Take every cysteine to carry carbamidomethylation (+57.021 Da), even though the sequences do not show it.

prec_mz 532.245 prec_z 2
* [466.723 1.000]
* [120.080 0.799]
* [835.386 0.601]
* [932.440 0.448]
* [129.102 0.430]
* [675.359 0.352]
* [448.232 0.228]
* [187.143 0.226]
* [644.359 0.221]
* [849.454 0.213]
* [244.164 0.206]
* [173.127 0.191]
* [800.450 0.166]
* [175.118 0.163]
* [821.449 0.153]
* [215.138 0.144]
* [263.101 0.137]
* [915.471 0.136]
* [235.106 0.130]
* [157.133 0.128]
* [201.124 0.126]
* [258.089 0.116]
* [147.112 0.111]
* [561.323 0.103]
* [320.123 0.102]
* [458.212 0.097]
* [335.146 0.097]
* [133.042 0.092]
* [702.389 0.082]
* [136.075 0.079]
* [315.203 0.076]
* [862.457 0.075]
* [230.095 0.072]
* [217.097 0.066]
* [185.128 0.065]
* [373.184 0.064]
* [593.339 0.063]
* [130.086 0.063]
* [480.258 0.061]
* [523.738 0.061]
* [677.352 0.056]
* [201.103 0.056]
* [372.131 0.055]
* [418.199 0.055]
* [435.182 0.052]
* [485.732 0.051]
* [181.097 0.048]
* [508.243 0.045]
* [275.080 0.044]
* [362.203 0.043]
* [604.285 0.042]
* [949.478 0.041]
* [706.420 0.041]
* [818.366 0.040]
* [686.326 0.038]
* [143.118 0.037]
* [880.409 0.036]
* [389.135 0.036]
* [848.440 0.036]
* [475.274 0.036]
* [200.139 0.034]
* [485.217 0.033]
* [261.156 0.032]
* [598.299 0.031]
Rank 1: MPCNILCR
Estimated probability: 99%
PTMs: only the fixed ones
Calculated monoisotopic mass: 1062.4773 Da
Intensity explained: 39%
Bonds covered: 6 of 7
Species: Caenorhabditis elegans
Neutral mass: 1062.475 Da
Order taken from the database: N4-I5
Fragment matches: C(cam) immonium (133.04), y1 (175.12), a2 (201.10), y2 (335.15), int(PCN) (372.13), b3 (389.14), y6^2+ (418.20), y3 (448.23), y7-17^2+ (458.21), y7^2+ (466.72), int(PCNI) (485.22), int(PCNIL) (598.30), y5 (675.36), y6-17 (818.37), y6 (835.39), y7 (932.44)

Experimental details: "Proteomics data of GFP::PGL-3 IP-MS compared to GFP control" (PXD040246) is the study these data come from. The biological source of the sample is Caenorhabditis elegans. Conditions of this sample: material: embryos; treatment: heat stress (26 °C); extract: GFP-Trap immunoprecipitation. Digestion protease: trypsin. Spectra were acquired by HCD fragmentation; the instrument was Orbitrap Exploris 480.